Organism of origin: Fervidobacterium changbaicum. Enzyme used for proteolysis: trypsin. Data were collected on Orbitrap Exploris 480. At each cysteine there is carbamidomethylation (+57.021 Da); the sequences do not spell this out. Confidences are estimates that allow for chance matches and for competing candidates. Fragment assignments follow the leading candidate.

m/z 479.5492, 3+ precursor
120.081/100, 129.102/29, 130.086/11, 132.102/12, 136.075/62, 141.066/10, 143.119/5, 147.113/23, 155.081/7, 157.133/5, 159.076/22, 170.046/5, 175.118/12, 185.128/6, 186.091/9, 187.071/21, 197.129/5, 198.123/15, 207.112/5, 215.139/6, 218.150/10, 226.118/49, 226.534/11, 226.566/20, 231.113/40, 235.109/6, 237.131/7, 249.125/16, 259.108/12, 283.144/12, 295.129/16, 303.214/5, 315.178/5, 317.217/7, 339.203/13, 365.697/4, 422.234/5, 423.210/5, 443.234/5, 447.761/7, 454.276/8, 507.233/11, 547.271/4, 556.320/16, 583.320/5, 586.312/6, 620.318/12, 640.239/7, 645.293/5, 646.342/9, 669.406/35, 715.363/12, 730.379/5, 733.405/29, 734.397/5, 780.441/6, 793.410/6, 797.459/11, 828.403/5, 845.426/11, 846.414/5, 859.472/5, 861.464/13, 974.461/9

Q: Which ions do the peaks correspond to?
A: y1 +K 147.113; y2 +A 218.150; y3 +V 317.217; y4 +H 454.276; y5 +E 583.320; y6 +F 730.379; y6(2+) 365.697; y7(2+) +D 423.210; y8 +E 974.461; y1-H2O 129.102; y1-NH3 130.086; y11-H2O(2+) 645.293; b2-H2O 259.108; a2 249.125; immonium F 120.081

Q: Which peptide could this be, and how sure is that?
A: EFGEEDFEHVAK, probability 99%

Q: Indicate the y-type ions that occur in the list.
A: y1, y2, y3, y4, y5, y6, y7 and y8.

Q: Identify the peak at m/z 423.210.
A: m/z 423.210 = y7(2+); the last 7 residues (DFEHVAK), charge 2+.